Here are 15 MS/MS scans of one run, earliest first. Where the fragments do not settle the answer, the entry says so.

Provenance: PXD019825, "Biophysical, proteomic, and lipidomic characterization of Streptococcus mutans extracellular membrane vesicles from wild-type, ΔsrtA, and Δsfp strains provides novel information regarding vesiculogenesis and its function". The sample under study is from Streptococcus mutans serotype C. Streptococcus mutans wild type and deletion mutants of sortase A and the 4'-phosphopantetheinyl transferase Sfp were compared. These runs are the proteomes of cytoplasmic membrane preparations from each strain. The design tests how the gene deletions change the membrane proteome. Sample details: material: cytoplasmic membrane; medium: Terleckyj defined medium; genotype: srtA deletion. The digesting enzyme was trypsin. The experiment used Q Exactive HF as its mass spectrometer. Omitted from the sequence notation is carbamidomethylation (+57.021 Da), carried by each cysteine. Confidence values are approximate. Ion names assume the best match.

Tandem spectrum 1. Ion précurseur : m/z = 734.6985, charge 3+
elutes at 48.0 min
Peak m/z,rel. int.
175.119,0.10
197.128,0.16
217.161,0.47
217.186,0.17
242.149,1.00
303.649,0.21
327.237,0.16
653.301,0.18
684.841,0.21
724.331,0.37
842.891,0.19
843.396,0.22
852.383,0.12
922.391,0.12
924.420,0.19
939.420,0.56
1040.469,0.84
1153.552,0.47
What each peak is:
y(1): 175.119
y(5): 653.301
y(6): 724.331
y(7): 852.383
y(8): 939.420
y(9): 1040.469
y(10): 1153.552
y(12)^2: 684.841
y(15)^2: 842.891
y(16)^2: 924.420
b(3): 242.149
y(8)-17: 922.391
y(15)^2+i: 843.396
Peptide: GALLYSNN[Deamidated]SKLTSQANSNYR
Assignment confidence: 55%
Competing matches: GALLYSN[Deamidated]NSKLTSQANSNYR [35%]

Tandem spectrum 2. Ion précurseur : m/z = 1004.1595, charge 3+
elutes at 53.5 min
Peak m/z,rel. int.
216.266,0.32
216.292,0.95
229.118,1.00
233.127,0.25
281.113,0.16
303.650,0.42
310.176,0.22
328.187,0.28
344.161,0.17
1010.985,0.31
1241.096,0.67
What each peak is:
y(19)^2: 1010.985
y(23)^2: 1241.096
b(2): 229.118
b(3): 328.187
b(3)-18: 310.176
Peptide: EVVSNPYTVGETASNGEKLQNQTTTVDK isolated at M+1
Assignment confidence: 55%
Competing matches: anything else [45%]

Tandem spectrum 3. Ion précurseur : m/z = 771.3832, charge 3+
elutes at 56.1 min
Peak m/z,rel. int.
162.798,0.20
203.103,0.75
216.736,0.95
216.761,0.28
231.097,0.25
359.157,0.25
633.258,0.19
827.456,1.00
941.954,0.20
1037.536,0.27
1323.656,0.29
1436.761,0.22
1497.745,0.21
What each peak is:
y(8): 827.456
y(13): 1323.656
y(14): 1436.761
b(2): 231.097
b(3): 359.157
a(2): 203.103
Peptide: TEQASAGVMISASHNPALDNGIK isolated at M+1
Assignment confidence: 60%
Competing matches: anything else [40%]

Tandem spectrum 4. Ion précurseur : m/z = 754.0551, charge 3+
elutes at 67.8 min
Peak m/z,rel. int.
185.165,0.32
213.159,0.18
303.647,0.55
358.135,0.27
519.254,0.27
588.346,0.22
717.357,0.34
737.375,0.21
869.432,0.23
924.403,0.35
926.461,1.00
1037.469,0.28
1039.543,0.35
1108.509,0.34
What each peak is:
y(6): 588.346
y(9): 869.432
y(10): 926.461
y(11): 1039.543
b(3): 358.135
b(8): 924.403
b(9): 1037.469
b(9)^2: 519.254
b(10): 1108.509
Peptide: DNQIHMANLAIIGGHSVN[Deamidated]GVAK
Assignment confidence: 75%
Competing matches: anything else [25%]

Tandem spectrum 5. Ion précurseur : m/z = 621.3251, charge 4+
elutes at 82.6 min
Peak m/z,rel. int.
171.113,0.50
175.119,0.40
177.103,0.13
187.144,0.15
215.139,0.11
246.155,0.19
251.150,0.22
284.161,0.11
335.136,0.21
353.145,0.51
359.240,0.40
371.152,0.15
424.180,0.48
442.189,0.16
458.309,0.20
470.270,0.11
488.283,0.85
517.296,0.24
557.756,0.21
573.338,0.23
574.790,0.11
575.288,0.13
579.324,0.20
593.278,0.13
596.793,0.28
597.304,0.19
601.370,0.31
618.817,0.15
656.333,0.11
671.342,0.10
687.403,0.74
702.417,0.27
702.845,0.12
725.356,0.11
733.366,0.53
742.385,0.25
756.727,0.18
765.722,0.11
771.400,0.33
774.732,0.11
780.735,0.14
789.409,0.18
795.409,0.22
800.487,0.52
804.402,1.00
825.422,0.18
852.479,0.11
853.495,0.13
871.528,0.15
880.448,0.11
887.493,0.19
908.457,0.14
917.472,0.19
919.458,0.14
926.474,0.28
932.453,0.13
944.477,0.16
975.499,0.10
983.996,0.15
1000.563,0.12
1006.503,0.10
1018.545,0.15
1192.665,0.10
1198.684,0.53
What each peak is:
y(1): 175.119
y(2): 246.155
y(3): 359.240
y(4): 488.283
y(5): 601.370
y(6): 702.417
y(8): 887.493
y(11): 1198.684
y(21)^3: 771.400
b(2): 171.113
y(4)-18: 470.270
b(15)-18^2: 789.409
b(18)-18^2: 932.453
Peptide: VATSIYGTIKPDPTLGQTIEIAR with a calcium ion in place of two protons (+37.947 Da) (unlocalised)
Assignment confidence: 40%
Competing matches: anything else [60%]

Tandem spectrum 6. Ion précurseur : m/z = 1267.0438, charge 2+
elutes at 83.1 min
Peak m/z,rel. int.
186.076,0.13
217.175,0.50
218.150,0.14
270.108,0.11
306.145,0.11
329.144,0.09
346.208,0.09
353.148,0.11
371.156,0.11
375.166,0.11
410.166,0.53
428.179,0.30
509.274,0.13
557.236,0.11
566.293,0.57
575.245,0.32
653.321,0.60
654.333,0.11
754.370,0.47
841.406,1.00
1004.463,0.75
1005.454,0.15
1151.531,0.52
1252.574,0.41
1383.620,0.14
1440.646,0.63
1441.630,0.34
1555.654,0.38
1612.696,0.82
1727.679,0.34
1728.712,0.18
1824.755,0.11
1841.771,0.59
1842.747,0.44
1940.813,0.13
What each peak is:
y(2): 218.150
y(3): 346.208
y(4): 509.274
y(5): 566.293
y(6): 653.321
y(7): 754.370
y(8): 841.406
y(9): 1004.463
y(10): 1151.531
y(11): 1252.574
y(12): 1383.620
y(13): 1440.646
y(14): 1555.654
y(15): 1612.696
y(17): 1841.771
y(18): 1940.813
y(17)-17: 1824.755
b(3)-18: 270.108
b(4)-18: 371.156
b(5)-18: 428.179
b(6)-18: 575.245
internal-TGF: 306.145
internal-VND: 329.144
Peptide: EASTGFVNDGN[Deamidated]GMTFYSTSGYQAK
Assignment confidence: 95%
Chemical formula: C109H157N27O41S
Bond coverage: 16 of 23
Residues whose order the peaks leave open: E1-F6, N8-D9, A23-K24

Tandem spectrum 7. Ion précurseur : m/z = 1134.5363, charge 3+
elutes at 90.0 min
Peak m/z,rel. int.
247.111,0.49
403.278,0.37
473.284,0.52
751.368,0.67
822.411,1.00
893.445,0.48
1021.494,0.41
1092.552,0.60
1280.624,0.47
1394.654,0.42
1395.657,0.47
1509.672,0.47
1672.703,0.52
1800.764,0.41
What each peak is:
y(4): 473.284
y(6): 751.368
y(7): 822.411
y(8): 893.445
y(9): 1021.494
y(10): 1092.552
y(12): 1280.624
y(13): 1394.654
y(14): 1509.672
b(2): 247.111
y(13)+i: 1395.657
Peptide: VM[Oxidation]VSAGDQVTAGQQLVQYDNSTAQAAYDQAVR isolated at M+1
Assignment confidence: 40%
Competing matches: VM[Oxidation]VSAGDQVTAGQQ[Deamidated]LVQYDNSTAQAAYDQAVR [10%]; VM[Oxidation]VSAGDQVTAGQ[Deamidated]QLVQYDNSTAQAAYDQAVR [10%]; VM[Oxidation]VSAGDQ[Deamidated]VTAGQQLVQYDNSTAQAAYDQAVR [10%]; anything else [30%]
The 1 Da shift has two readings: isotope or deamidation.

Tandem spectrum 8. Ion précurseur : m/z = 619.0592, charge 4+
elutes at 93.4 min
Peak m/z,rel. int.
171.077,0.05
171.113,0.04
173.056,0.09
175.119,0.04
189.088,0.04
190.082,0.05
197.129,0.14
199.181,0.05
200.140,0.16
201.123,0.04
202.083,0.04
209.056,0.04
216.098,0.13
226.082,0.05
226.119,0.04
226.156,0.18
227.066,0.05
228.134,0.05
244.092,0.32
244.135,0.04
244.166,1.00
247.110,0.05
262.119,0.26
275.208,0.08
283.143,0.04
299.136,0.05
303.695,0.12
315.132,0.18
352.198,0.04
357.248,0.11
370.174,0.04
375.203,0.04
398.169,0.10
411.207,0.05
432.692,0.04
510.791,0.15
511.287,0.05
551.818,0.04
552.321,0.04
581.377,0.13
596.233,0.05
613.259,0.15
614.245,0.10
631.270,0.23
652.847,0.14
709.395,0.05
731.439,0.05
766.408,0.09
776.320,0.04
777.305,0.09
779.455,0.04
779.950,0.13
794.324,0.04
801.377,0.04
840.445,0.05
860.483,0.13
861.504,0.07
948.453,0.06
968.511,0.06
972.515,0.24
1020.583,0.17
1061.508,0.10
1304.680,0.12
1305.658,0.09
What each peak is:
y(2): 244.166
y(3): 357.248
y(6): 731.439
y(7): 860.483
y(9)^2: 551.818
y(11): 1304.680
y(11)^2: 652.847
y(12)^2: 709.395
y(13)^2: 766.408
b(2): 244.092
b(3): 315.132
b(6): 631.270
b(7): 794.324
y(2)-18: 226.156
b(2)-18: 226.082
b(2)-17: 227.066
b(4)-18: 398.169
b(6)-18: 613.259
b(6)-17: 614.245
b(7)-18: 776.320
b(7)-17: 777.305
a(2): 216.098
internal-NI-28: 200.140
internal-IS: 201.123
internal-NI: 228.134
internal-FN: 262.119
internal-FNI: 375.203
y(9)^2+i: 552.321
Peptide: DQATNTYFNISDNKEINFLPK isolated at M+1
Assignment confidence: 98%
Chemical formula: C110H166N28O37
Bond coverage: 12 of 20
Residues whose order the peaks leave open: D1-Q2, T4-T6, S11-D12, N13-K14, I16-F18, P20-K21

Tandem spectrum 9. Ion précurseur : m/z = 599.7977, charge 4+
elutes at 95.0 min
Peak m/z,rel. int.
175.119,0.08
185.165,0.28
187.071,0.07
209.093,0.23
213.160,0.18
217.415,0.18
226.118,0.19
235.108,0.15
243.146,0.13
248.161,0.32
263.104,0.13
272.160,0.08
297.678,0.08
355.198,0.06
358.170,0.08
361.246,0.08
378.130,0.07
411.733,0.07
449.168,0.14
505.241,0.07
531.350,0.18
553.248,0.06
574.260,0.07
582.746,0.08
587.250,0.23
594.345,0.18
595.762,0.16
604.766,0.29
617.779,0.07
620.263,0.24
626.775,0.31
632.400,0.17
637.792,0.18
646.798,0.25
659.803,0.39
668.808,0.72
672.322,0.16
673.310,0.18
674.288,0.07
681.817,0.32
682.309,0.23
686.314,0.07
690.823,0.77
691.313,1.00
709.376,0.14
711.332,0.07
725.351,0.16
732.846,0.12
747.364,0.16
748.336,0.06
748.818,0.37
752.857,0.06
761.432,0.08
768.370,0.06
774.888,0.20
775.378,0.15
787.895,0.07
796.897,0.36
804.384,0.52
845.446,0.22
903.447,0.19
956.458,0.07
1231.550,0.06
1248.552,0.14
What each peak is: none
Peptide: none found

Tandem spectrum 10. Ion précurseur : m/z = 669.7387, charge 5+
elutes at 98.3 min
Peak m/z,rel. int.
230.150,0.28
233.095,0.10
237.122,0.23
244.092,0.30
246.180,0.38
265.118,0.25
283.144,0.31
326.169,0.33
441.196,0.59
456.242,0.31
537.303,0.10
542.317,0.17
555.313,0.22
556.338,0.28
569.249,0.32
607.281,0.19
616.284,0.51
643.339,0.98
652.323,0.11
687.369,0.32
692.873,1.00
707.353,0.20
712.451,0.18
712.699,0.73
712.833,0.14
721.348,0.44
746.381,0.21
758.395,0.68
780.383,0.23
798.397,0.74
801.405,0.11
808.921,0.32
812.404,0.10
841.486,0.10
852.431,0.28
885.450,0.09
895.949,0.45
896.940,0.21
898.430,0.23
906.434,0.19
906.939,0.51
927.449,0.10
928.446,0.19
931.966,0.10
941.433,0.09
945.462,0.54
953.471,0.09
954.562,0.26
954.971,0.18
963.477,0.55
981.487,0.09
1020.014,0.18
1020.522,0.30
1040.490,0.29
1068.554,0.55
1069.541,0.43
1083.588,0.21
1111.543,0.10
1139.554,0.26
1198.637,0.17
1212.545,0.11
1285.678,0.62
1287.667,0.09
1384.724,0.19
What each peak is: none
Peptide: unassigned

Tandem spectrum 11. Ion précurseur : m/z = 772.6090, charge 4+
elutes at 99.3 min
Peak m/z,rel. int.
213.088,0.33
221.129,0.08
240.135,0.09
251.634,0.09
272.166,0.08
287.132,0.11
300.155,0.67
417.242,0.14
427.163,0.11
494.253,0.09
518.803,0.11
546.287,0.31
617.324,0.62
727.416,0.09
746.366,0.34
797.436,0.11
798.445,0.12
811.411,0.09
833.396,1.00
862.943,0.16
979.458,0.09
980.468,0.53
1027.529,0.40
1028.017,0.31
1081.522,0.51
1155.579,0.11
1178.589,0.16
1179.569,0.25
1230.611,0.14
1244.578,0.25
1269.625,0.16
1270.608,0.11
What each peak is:
y(3): 417.242
y(4): 546.287
y(5): 617.324
y(6): 746.366
y(7): 833.396
y(8): 980.468
y(9): 1081.522
y(10): 1244.578
b(3): 300.155
b(10): 1155.579
b(11): 1269.625
y(2)-17: 287.132
internal-PD: 213.088
Peptide: DALLEQVKEENPDMTEYTFSEAELER isolated at M+1
Assignment confidence: 85%
Competing matches: anything else [15%]
Chemical formula: C132H204N32O51S
Bond coverage: 11 of 25
Residues whose order the peaks leave open: D1-L3, L4-E10, P12-E16, L24-R26

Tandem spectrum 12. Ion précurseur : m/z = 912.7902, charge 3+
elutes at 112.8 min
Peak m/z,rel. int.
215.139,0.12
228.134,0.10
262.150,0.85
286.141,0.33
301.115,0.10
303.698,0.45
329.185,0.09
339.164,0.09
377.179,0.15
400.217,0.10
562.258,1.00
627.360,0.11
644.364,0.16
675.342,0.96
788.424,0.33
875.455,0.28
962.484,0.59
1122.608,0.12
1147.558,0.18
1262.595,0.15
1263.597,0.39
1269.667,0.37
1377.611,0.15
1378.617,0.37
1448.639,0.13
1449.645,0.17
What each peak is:
y(2): 262.150
y(3): 377.179
y(5): 562.258
y(6): 675.342
y(7): 788.424
y(8): 875.455
y(9): 962.484
y(11): 1147.558
y(12): 1262.595
y(13): 1377.611
y(14): 1448.639
b(6): 644.364
b(3)-18: 286.141
b(12)-18: 1269.667
internal-TI: 215.139
internal-IN: 228.134
internal-N[Deamidated]GQ: 301.115
internal-LTGQ: 400.217
y(12)+i: 1263.597
y(13)+i: 1378.617
y(14)+i: 1449.645
Peptide: TTTINILTGQLMADN[Deamidated]GQSSILGQDSR isolated at M+1
Assignment confidence: 90%
Chemical formula: C112H191N33O44S
Bond coverage: 12 of 25
Residues whose order the peaks leave open: T1-I6, L7-M12, G16-Q17, G22-Q23, S25-R26

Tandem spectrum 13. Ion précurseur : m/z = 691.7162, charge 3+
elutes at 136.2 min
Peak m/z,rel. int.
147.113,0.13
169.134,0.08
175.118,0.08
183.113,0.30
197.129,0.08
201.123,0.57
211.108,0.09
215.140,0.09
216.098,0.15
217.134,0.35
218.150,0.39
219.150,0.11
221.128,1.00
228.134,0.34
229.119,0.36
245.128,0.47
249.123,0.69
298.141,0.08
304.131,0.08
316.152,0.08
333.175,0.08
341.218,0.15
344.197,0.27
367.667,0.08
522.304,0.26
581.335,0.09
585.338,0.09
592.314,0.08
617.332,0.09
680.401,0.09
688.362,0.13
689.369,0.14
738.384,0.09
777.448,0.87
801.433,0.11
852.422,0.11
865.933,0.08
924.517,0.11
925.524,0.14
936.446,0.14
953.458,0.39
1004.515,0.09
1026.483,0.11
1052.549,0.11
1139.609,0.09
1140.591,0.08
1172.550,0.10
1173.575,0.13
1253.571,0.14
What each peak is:
y(1): 147.113
y(5): 581.335
y(6): 680.401
y(7): 777.448
y(8): 924.517
y(10): 1139.609
b(2): 249.123
b(5): 592.314
b(8)-18: 801.433
a(2): 221.128
internal-VAG: 228.134
internal-VAGL: 341.218
internal-FVP: 344.197
internal-PFVAGL: 585.338
y(8)+i: 925.524
Peptide: TFVPFVAGLSQFPVSSFIK isolated at M+2
Assignment confidence: 90%
Chemical formula: C102H151N21O25
Bond coverage: 8 of 18
Residues whose order the peaks leave open: T1-F2, V3-F5, V6-L9, S10-Q11, S15-I18

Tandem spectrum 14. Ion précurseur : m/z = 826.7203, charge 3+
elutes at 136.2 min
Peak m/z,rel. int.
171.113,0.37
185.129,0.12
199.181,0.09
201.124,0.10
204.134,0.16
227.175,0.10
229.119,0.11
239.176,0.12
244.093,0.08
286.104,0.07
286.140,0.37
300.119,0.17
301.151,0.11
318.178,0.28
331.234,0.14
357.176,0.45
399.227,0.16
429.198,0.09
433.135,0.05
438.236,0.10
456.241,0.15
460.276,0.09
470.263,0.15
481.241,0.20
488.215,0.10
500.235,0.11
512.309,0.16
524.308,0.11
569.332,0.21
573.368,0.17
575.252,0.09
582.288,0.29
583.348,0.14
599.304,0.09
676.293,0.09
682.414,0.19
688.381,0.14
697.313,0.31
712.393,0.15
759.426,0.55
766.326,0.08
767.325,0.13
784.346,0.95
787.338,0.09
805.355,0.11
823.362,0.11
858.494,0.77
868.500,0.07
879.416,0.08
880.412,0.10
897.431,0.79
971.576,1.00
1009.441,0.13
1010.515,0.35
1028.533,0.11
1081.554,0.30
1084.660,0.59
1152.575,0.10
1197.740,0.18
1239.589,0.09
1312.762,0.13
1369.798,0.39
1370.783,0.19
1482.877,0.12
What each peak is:
y(2): 204.134
y(3): 318.178
y(4): 481.241
y(5): 582.288
y(6): 697.313
y(7): 784.346
y(8): 897.431
y(9): 1010.515
y(10): 1081.554
y(11): 1152.575
b(2): 229.119
b(3): 357.176
b(4): 488.215
b(5): 575.252
b(6): 676.293
b(7): 823.362
b(8): 1009.441
y(3)-17: 301.151
y(7)-18: 766.326
y(7)-17: 767.325
y(8)-18: 879.416
y(8)-17: 880.412
b(7)-18: 805.355
a(2): 201.124
internal-AI: 185.129
internal-IL-28: 199.181
internal-IL: 227.175
internal-N[Deamidated]Q: 244.093
Peptide: LN[Deamidated]QMSTFWTESAAILSDTYNGK
Assignment confidence: 95%
Chemical formula: C109H164N26O38S
Bond coverage: 17 of 21
Residues whose order the peaks leave open: L1-N2, T9-S11, G21-K22

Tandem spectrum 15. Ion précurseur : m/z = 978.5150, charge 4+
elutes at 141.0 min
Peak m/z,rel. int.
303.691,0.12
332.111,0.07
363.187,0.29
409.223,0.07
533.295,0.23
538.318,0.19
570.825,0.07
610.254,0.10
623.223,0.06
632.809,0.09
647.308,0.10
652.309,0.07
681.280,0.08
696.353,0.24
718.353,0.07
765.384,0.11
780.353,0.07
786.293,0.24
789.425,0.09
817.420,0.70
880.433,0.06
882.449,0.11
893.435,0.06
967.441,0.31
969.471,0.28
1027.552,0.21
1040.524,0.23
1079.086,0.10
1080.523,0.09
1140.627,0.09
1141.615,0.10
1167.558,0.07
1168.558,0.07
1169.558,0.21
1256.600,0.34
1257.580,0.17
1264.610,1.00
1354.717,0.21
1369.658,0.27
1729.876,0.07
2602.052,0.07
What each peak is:
y(3): 409.223
y(5): 652.309
y(6): 765.384
y(7): 880.433
y(8): 967.441
y(9): 1080.523
y(10): 1167.558
y(11): 1264.610
y(11)^2: 632.809
y(31)^4: 882.449
b(5): 647.308
b(6): 718.353
b(7): 817.420
b(9): 1027.552
b(10): 1140.627
b(10)^2: 570.825
b(12): 1354.717
a(7): 789.425
internal-PLLVD: 538.318
y(10)+i: 1168.558
Peptide: VRD[Methyl]FDAVPLLVDIFDQGKLVYTQPSLSDIQDYAR
Assignment confidence: 15%
Competing matches: VRDFD[Methyl]AVPLLVDIFDQGKLVYTQPSLSDIQDYAR [15%]; VR[Methyl]DFDAVPLLVDIFDQGKLVYTQPSLSDIQDYAR [5%]; anything else [65%]
Localization is not certain.